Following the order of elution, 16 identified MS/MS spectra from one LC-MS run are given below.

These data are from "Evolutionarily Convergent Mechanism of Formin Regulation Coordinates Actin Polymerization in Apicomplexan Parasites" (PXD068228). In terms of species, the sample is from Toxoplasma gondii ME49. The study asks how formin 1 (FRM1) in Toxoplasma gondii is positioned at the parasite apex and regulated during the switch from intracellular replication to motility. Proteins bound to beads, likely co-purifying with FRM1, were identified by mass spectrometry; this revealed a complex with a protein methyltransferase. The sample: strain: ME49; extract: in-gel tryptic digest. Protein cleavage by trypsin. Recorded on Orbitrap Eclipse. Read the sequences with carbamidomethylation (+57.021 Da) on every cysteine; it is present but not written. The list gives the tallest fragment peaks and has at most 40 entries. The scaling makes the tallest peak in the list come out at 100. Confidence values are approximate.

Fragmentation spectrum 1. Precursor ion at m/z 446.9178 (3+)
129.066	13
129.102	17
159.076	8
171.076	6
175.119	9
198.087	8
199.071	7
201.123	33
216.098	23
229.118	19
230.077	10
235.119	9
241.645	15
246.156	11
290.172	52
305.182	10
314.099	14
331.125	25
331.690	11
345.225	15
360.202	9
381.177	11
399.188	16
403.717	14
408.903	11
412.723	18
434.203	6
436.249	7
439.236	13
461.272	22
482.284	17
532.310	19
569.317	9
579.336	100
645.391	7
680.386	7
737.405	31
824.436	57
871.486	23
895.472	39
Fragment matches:
305.182 → y3 +SAK
461.272 → y5 +GV
532.310 → y6 +A
645.391 → y7 +L
871.486 → y9 +PE
436.249 → y9(2+)
408.903 → y13(3+)
129.102 → y1-H2O
201.123 → y2-NH3
Suggested sequence: NPAGKPELAGVSAK
Certainty: 90%
Modified residues: none | Backbone bonds with an ion: 6 of 13 | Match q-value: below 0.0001
Probable second peptide in the scan: TNDLASGTPHVAR/3 at m/z 446.90, with y1 175.119, b2 216.098, y2 246.156, b3 331.125, y3 345.225, y4 482.284, y5 579.336, y6 680.386, y7 737.405, y8 824.436, y9 895.472

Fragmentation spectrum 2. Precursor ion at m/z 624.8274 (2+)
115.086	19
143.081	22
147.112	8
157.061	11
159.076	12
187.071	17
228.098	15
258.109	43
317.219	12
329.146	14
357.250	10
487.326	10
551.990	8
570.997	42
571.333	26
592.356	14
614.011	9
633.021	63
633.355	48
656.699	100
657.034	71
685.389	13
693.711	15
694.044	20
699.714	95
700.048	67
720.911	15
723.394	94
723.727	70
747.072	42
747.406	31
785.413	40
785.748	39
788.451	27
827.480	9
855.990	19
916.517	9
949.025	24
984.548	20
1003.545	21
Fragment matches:
147.112 → y1 +K
317.219 → y3 +AV
487.326 → y5 +AV
788.451 → y8 +DSV
916.517 → y9 +Q
1003.545 → y10 +S
157.061 → b2-H2O
228.098 → b3-H2O
Suggested sequence: SSASQDSVAVAVK
Certainty: 90%
Modified residues: none | Backbone bonds with an ion: 6 of 12 | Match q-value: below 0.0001

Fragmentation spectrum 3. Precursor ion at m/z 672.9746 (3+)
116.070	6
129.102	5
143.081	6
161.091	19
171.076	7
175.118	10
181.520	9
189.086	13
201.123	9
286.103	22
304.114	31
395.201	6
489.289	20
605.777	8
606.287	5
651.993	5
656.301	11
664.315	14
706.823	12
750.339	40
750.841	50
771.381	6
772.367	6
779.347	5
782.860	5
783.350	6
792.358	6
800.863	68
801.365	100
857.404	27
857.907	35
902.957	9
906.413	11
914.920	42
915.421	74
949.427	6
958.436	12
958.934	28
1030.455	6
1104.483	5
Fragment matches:
175.118 → y1 +R
489.289 → y4 +GTR
395.201 → y7(2+) +GQD
605.777 → y10(2+) +YEE
656.301 → y11(2+) +T
706.823 → y12(2+) +T
750.339 → y13(2+) +S
800.863 → y14(2+) +T
857.404 → y15(2+) +L
914.920 → y16(2+) +D
958.436 → y17(2+) +S
189.086 → b2 +TS
304.114 → b3 +D
771.381 → y7-H2O
772.367 → y7-NH3
1030.455 → y9-NH3
792.358 → y14-NH3(2+)
906.413 → y16-NH3(2+)
949.427 → y17-H2O(2+)
171.076 → b2-H2O
286.103 → b3-H2O
161.091 → a2
750.841 → y13(2+)+i
801.365 → y14(2+)+i
857.907 → y15(2+)+i
915.421 → y16(2+)+i
Suggested sequence: TSDLTSTTYEEGQDGTRR
Certainty: 99%
Modified residues: none | Backbone bonds with an ion: 11 of 17 | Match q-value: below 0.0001

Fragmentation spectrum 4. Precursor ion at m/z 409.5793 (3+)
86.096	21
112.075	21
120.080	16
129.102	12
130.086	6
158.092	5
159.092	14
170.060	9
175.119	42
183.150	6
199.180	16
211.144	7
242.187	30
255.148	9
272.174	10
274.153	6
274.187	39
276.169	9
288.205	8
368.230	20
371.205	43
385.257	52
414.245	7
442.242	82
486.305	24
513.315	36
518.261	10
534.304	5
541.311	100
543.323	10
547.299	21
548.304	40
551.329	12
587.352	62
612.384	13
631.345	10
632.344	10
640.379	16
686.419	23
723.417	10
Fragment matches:
175.119 → y1 +R
288.205 → y2 +L
385.257 → y3 +P
486.305 → y4 +T
587.352 → y5 +T
686.419 → y6 +V
371.205 → b3 +RVD
442.242 → b4 +A
541.311 → b5 +V
640.379 → b6 +V
158.092 → y1-NH3
368.230 → y3-NH3
120.080 → b2-NH3(2+)
723.417 → b7-H2O
414.245 → a4
513.315 → a5
612.384 → a6
183.150 → internal PL-CO
211.144 → internal PL
86.096 → Imm-L/I
Suggested sequence: RVDAVVTTPLR
Certainty: 99%
Modified residues: none | Backbone bonds with an ion: 8 of 10 | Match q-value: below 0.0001

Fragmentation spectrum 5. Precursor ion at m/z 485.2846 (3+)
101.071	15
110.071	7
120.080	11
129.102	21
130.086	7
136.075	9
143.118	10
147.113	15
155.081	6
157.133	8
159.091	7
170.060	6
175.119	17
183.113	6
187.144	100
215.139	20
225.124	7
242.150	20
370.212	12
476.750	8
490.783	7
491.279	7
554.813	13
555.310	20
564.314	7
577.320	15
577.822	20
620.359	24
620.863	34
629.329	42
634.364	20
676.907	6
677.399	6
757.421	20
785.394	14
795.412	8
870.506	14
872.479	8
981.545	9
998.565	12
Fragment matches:
147.113 → y1 +K
629.329 → y6
757.421 → y7 +K
870.506 → y8 +I
998.565 → y9 +Q
620.359 → y11(2+) +LQ
676.907 → y12(2+) +L
215.139 → b2 +TL
129.102 → y1-H2O
130.086 → y1-NH3
370.212 → y7-H2O(2+)
981.545 → y9-NH3
490.783 → y9-H2O(2+)
491.279 → y9-NH3(2+)
554.813 → y10-H2O(2+)
555.310 → y10-NH3(2+)
187.144 → a2
242.150 → internal LQ
101.071 → Imm-Q
620.863 → y11(2+)+i
Suggested sequence: TLLQQIKPANAEK
Certainty: 99%
Modified residues: none | Backbone bonds with an ion: 7 of 12 | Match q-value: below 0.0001

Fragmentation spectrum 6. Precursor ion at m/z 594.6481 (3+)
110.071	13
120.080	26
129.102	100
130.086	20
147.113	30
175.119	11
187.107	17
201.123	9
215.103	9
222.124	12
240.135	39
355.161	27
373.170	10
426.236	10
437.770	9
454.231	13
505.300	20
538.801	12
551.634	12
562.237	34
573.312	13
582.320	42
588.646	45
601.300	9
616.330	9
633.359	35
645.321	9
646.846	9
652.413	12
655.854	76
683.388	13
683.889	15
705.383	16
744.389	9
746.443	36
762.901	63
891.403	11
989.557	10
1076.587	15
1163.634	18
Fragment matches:
147.113 → y1 +K
505.300 → y5
633.359 → y6 +Q
746.443 → y7 +L
437.770 → y8(2+) +K
989.557 → y9 +D
1076.587 → y10 +S
538.801 → y10(2+)
1163.634 → y11 +S
582.320 → y11(2+)
655.854 → y12(2+) +F
705.383 → y13(2+) +V
762.901 → y14(2+) +D
551.634 → y15(3+) +K
373.170 → b3 +EKD
129.102 → y1-H2O
130.086 → y1-NH3
201.123 → y4-NH3(2+)
616.330 → y6-NH3
573.312 → y11-H2O(2+)
646.846 → y12-H2O(2+)
240.135 → b2-H2O
355.161 → b3-H2O
454.231 → b4-H2O
601.300 → b5-H2O
588.646 → precursor-H2O(3+)
187.107 → internal DV-CO
215.103 → internal DV
120.080 → Imm-F
Suggested sequence: EKDVFSSDKLQSTGIK
Certainty: 99%
Modified residues: none | Backbone bonds with an ion: 12 of 15 | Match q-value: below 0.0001

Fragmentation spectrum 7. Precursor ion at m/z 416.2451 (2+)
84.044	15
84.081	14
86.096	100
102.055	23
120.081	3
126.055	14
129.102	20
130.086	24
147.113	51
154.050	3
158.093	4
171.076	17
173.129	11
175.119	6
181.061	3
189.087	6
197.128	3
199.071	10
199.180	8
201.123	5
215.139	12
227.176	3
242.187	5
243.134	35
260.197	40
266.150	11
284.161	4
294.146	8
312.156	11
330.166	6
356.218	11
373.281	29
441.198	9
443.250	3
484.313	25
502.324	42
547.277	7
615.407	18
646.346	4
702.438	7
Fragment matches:
147.113 → y1 +K
260.197 → y2 +L
373.281 → y3 +L
502.324 → y4 +E
615.407 → y5 +L
702.438 → y6 +S
330.166 → b3 +ESL
129.102 → y1-H2O
130.086 → y1-NH3
242.187 → y2-H2O
484.313 → y4-H2O
199.071 → b2-H2O
312.156 → b3-H2O
441.198 → b4-H2O
102.055 → a1
189.087 → a2
173.129 → internal SL-CO
199.180 → internal LL-CO
201.123 → internal SL
215.139 → internal LE-CO
227.176 → internal LL
243.134 → internal LE
356.218 → internal LEL
443.250 → internal SLEL
84.044 → Imm-E-H2O
84.081 → Imm-K-NH3
86.096 → Imm-L/I
Suggested sequence: ESLELLK
Certainty: 99%
Modified residues: none | Backbone bonds with an ion: 6 of 6 | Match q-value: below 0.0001

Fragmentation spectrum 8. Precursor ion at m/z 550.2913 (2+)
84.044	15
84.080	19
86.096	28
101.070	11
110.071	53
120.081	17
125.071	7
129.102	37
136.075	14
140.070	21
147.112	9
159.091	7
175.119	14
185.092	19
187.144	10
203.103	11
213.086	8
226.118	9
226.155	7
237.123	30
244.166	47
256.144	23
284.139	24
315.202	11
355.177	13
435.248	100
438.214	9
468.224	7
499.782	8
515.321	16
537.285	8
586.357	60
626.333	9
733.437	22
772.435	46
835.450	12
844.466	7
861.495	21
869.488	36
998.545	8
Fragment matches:
147.112 → y1 +K
244.166 → y2 +P
315.202 → y3 +A
515.321 → y5 +TV
586.357 → y6 +A
772.435 → y7 +W
869.488 → y8 +P
435.248 → y8(2+)
129.102 → y1-H2O
226.155 → y2-H2O
213.086 → b2-H2O
203.103 → a2
256.144 → internal PW-CO
284.139 → internal PW
355.177 → internal PWA
626.333 → internal PWATVA
84.044 → Imm-E-H2O
84.080 → Imm-K-NH3
159.091 → Imm-W
Suggested sequence: ETPWATVAPK
Certainty: 99%
Modified residues: none | Backbone bonds with an ion: 7 of 9 | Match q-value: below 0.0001

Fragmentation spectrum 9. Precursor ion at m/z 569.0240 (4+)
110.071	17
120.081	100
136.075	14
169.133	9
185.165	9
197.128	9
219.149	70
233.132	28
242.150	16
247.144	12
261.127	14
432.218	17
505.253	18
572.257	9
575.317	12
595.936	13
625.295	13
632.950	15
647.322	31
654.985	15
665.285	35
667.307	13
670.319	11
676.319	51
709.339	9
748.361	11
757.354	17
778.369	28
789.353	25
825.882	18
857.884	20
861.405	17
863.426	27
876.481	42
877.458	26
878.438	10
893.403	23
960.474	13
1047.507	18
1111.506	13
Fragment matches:
505.253 → y4
665.285 → y5 +C
778.369 → y6 +L
1111.506 → y9 +SM(ox)V
789.353 → y14(2+)
857.884 → y15(2+) +H
572.257 → y15(3+)
893.403 → y16(2+) +A
595.936 → y16(3+)
676.319 → y18(3+) +LQ
709.339 → y19(3+) +V
247.144 → b2 +FV
748.361 → b14(2+)
960.474 → y8-CH4SO
1047.507 → y9-CH4SO
757.354 → y14-CH4SO(2+)
825.882 → y15-CH4SO(2+)
861.405 → y16-CH4SO(2+)
219.149 → a2
242.150 → internal LQ
110.071 → Imm-H
120.081 → Imm-F
Suggested sequence: FVLQAHGGSQHSM(ox)VLCWSGR
Certainty: 99%
Modified residues: oxidation on M13 | Backbone bonds with an ion: 9 of 19 | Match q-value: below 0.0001

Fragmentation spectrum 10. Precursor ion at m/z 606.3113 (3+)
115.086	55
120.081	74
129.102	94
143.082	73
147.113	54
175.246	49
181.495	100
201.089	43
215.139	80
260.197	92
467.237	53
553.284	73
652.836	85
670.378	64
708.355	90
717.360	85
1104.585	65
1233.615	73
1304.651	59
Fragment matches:
147.113 → y1 +K
260.197 → y2 +L
1104.585 → y9
1233.615 → y10 +E
1304.651 → y11 +A
652.836 → y11(2+)
717.360 → y12(2+) +E
143.082 → b2 +AA
129.102 → y1-H2O
708.355 → y12-H2O(2+)
115.086 → a2
201.089 → internal EA
Suggested sequence: AAQLEAEEEDLKTELK
Certainty: 90%
Modified residues: none | Backbone bonds with an ion: 7 of 15 | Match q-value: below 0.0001

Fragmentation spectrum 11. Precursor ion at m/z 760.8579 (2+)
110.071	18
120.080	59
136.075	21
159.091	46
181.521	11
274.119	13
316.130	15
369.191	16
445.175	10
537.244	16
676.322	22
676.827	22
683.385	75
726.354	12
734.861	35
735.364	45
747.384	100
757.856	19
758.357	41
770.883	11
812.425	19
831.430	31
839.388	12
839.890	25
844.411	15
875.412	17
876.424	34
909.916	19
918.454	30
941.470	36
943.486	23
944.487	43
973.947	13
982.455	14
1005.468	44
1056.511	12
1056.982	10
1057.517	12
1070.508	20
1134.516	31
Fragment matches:
537.244 → y5
747.384 → y7 +PL
876.424 → y8 +E
1005.468 → y9 +E
1134.516 → y10 +E
683.385 → y7-CH4SO
812.425 → y8-CH4SO
941.470 → y9-CH4SO
1070.508 → y10-CH4SO
369.191 → b3-H2O
445.175 → internal WEE
159.091 → Imm-W
Suggested sequence: LSWEEEPLGASM(ox)R
Certainty: 90%
Modified residues: oxidation on M12 | Backbone bonds with an ion: 5 of 12 | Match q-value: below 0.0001

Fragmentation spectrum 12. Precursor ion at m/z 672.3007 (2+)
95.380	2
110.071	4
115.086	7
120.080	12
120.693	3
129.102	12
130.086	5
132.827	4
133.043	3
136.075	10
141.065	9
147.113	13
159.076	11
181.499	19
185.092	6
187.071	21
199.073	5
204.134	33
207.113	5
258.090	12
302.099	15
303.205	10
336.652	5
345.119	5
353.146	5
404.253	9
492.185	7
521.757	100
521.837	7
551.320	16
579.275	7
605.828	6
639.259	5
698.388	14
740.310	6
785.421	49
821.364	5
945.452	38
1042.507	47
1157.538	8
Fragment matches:
147.113 → y1 +K
204.134 → y2 +G
303.205 → y3 +V
404.253 → y4 +T
551.320 → y5 +F
698.388 → y6 +F
785.421 → y7 +S
945.452 → y8 +C
1042.507 → y9 +P
521.757 → y9(2+)
1157.538 → y10 +D
579.275 → y10(2+)
187.071 → b2 +AD
302.099 → b3 +D
129.102 → y1-H2O
130.086 → y1-NH3
159.076 → a2
258.090 → internal PC
639.259 → internal PCSFF
740.310 → internal PCSFFT
120.080 → Imm-F
133.043 → Imm-C(cam)
Suggested sequence: ADDPCSFFTVGK
Certainty: 99%
Modified residues: only the fixed ones | Backbone bonds with an ion: 10 of 11 | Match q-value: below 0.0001

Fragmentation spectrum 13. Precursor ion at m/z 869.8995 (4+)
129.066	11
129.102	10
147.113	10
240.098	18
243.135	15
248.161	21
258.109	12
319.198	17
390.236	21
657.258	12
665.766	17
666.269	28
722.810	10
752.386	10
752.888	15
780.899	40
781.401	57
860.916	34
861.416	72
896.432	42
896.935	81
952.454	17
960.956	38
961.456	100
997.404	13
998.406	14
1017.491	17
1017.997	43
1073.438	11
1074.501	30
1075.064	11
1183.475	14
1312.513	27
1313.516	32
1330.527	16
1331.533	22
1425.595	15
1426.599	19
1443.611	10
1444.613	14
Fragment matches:
147.113 → y1 +K
248.161 → y2 +T
319.198 → y3 +A
390.236 → y4 +A
752.386 → y14(2+)
780.899 → y15(2+) +G
860.916 → y16(2+) +C
896.432 → y17(2+) +A
960.956 → y18(2+) +E
1017.491 → y19(2+) +L
258.109 → b2 +EQ
1330.527 → b11
665.766 → b11(2+)
1443.611 → b12 +L
129.102 → y1-H2O
240.098 → b2-H2O
997.404 → b8-H2O
1183.475 → b10-H2O
1312.513 → b11-H2O
657.258 → b11-NH3(2+)
1425.595 → b12-H2O
243.135 → internal EL
752.888 → y14(2+)+i
781.401 → y15(2+)+i
896.935 → y17(2+)+i
998.406 → b8-H2O+i
1313.516 → b11-H2O+i
1331.533 → b11+i
1426.599 → b12-H2O+i
1444.613 → b12+i
Suggested sequence: EQFDEHTQGEELLEACGGSEEIRDEVVAATK
Certainty: 90%
Modified residues: only the fixed ones | Backbone bonds with an ion: 12 of 30 | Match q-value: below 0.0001

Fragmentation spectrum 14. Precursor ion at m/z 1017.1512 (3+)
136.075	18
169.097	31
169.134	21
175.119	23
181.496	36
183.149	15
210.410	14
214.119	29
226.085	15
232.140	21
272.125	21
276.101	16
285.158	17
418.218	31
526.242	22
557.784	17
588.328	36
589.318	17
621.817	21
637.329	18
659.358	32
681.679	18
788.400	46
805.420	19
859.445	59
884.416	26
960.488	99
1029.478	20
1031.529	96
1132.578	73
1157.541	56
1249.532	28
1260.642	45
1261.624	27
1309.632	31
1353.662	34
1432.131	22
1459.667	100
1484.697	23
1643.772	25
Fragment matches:
175.119 → y1 +R
232.140 → y2 +G
418.218 → y3 +W
588.328 → y5 +GL
659.358 → y6 +A
788.400 → y7 +E
859.445 → y8 +A
960.488 → y9 +T
1031.529 → y10 +A
1132.578 → y11 +T
1260.642 → y12 +Q
214.119 → b3 +AAA
285.158 → b4 +A
1029.478 → b10
1157.541 → b11 +Q
1353.662 → b13 +PV
1484.697 → b14 +M
557.784 → y11-H2O(2+)
621.817 → y12-H2O(2+)
1309.632 → y24-H2O(2+)
272.125 → internal AAE
276.101 → internal M(ox)Q
526.242 → internal PHYQ
136.075 → Imm-Y
Suggested sequence: AAAAEAFPHYQPVMSAM(ox)QTATAEAGLWGR
Certainty: 85%
Not ruled out: AAAAEAFPHYQPVM(ox)SAMQTATAEAGLWGR (10%)
The peaks do not settle the modification site.
Modified residues: oxidation on M17 | Backbone bonds with an ion: 17 of 28 | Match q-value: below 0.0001

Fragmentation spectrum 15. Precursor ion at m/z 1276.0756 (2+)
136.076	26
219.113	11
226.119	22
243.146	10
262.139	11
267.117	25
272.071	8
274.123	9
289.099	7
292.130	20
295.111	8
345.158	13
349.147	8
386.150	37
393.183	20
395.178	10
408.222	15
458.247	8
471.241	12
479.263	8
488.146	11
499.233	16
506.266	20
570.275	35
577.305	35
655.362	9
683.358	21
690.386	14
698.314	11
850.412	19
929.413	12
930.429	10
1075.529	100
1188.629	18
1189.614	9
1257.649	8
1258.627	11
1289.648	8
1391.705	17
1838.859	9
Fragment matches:
262.139 → y2 +DK
393.183 → y3 +M
506.266 → y4 +L
577.305 → y5 +A
690.386 → y6 +I
850.412 → y7 +C
1075.529 → y9 +PQ
1188.629 → y10 +L
1289.648 → y11 +T
295.111 → b2 +YM
267.117 → a2
226.119 → internal PQ
274.123 → internal CI
289.099 → internal QC
292.130 → internal YQ
345.158 → internal CIA
386.150 → internal PQC
458.247 → internal CIAL
499.233 → internal LPQC
570.275 → internal PQCIA
683.358 → internal PQCIAL
136.076 → Imm-Y
Suggested sequence: YMAGYQCTDATTLPQCIALMDK
Certainty: 90%
Modified residues: only the fixed ones | Backbone bonds with an ion: 10 of 21 | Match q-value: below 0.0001

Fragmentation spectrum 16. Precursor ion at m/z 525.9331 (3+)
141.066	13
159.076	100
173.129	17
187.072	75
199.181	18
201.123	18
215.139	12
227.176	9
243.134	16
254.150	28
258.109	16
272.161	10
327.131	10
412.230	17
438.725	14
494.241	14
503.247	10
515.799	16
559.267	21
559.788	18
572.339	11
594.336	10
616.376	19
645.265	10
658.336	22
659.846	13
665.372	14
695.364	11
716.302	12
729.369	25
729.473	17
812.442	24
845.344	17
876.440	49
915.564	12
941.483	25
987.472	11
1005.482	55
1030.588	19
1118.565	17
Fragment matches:
412.230 → y4
559.267 → y5 +M(ox)
658.336 → y6 +V
729.369 → y7 +A
876.440 → y8 +F
438.725 → y8(2+)
1005.482 → y9 +E
503.247 → y9(2+)
1118.565 → y10 +I
559.788 → y10(2+)
659.846 → y12(2+) +SL
695.364 → y13(2+) +A
187.072 → b2 +DA
258.109 → b3 +A
594.336 → y6-CH4SO
665.372 → y7-CH4SO
812.442 → y8-CH4SO
941.483 → y9-CH4SO
987.472 → y9-H2O
494.241 → y9-H2O(2+)
327.131 → b4-H2O
159.076 → a2
173.129 → internal SL-CO
199.181 → internal LI-CO
201.123 → internal SL
215.139 → internal IE-CO
227.176 → internal LI
243.134 → internal IE
254.150 → internal ASL-H2O
272.161 → internal ASL
Suggested sequence: DAASLIEFAVM(ox)HAGK
Certainty: 99%
Modified residues: oxidation on M11 | Backbone bonds with an ion: 9 of 14 | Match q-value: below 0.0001
Probable second peptide in the scan: GHYTEGAELIDSVLDVVRK/4 at m/z 526.03, with y5 616.376, b6 645.265, b7 716.302, b8 845.344, y8 915.564, y9 1030.588